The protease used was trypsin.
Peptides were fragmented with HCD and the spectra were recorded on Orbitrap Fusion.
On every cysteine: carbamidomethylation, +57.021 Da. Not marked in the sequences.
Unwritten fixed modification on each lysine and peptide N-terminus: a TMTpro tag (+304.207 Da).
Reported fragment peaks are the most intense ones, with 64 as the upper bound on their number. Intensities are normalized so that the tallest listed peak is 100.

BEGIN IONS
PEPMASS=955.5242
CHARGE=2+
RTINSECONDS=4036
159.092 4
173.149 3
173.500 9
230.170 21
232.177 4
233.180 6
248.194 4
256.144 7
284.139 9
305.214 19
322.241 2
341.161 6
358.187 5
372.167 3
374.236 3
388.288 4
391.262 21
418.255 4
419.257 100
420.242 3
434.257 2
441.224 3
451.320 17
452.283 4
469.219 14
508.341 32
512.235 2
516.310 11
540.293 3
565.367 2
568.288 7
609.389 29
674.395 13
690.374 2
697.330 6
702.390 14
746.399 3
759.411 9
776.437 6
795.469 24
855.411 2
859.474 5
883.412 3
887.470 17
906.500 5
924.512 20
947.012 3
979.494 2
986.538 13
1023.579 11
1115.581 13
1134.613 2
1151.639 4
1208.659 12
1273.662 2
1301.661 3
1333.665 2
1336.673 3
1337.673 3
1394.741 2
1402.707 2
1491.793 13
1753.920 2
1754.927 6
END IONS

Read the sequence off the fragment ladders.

From precursor m/z 955.5242 and charge 2+, the neutral mass comes to 1909.034 Da.

Here is the y series, read from the C-terminus and starting from water plus a proton (19.018):
y1 451.320: +432.302 = K(+304.21)
y2 508.341: +57.021 = G
y3 609.389: +101.048 = T
y4 795.469: +186.080 = W
y5 924.512: +129.043 = E
y6 1023.579: +99.067 = V
y7 1151.639: +128.060 = Q
y8 1208.659: +57.020 = G
y9 1394.741: +186.082 = W
y10 1491.793: +97.052 = P
Step from the last y ion to MH+: 418.25 = N with the terminal +304.21

b ions: N-terminus first, starting mass one proton (1.007):
b1 419.257: +418.250 = N with the terminal +304.21
b2 516.310: +97.053 = P
b3 702.390: +186.080 = W
b4 759.411: +57.021 = G
b5 887.470: +128.059 = Q
b6 986.538: +99.068 = V
b7 1115.581: +129.043 = E
b8 1301.661: +186.080 = W
b9 1402.707: +101.046 = T
Interval from the last b ion to the full peptide (MH+ less H2O): 489.32 = possibly G + K(+304.21) (order not shown)

The spectrum is assigned to NPWGQVEWTGK, calculated mass 1909.034 Da.

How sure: very strong
Peak annotations:
451.320,y1
508.341,y2
609.389,y3
795.469,y4
924.512,y5
1023.579,y6
1151.639,y7
1208.659,y8
1394.741,y9
1491.793,y10
746.399,y10++
419.257,b1
516.310,b2
702.390,b3
759.411,b4
887.470,b5
986.538,b6
1115.581,b7
1301.661,b8
1402.707,b9
906.500,y5-H2O
1134.613,y7-NH3
391.262,a1
674.395,a3
859.474,a5
1273.662,a8
947.012,parent-NH3++
256.144,internal-PW-CO
284.139,internal-PW
341.161,internal-PWG
372.167,internal-WGQ
469.219,internal-PWGQ
568.288,internal-PWGQV
697.330,internal-PWGQVE
159.092,imm(W)
305.214,intact tag